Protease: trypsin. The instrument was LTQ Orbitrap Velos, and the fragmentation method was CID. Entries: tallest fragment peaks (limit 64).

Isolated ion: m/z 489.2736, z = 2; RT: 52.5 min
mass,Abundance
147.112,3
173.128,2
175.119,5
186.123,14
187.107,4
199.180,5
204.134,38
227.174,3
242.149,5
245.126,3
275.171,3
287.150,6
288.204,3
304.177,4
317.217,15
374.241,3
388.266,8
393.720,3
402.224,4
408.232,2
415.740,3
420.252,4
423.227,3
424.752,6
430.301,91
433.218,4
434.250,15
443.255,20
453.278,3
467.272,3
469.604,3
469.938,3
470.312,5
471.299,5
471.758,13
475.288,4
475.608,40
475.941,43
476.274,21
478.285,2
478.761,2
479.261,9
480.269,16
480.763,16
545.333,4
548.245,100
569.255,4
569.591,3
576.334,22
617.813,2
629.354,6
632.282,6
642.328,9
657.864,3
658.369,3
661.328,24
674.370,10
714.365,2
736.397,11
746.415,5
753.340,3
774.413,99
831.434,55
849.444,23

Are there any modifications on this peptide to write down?
Yes, it is modified: deamidation on Q3 and deamidation on N4.

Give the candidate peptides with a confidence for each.
FRQ(deam)N(deam)LLGK, probability 0.99

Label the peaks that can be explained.
147.112 -> y1+; 186.123 -> y2-H2O+; 187.107 -> y2-NH3+; 199.180 -> internal-LL-CO; 204.134 -> y2+; 227.174 -> internal-LL; 287.150 -> b2-NH3+; 304.177 -> b2+; 317.217 -> y3+; 415.740 -> y7++; 430.301 -> y4+; 433.218 -> b3+; 480.269 -> precursor-H2O++; 480.763 -> precursor-NH3++; 545.333 -> y5+; 548.245 -> b4+; 661.328 -> b5+; 674.370 -> y6+; 746.415 -> a6+; 774.413 -> b6+; 831.434 -> b7+

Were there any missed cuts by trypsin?
1 in total, after R2.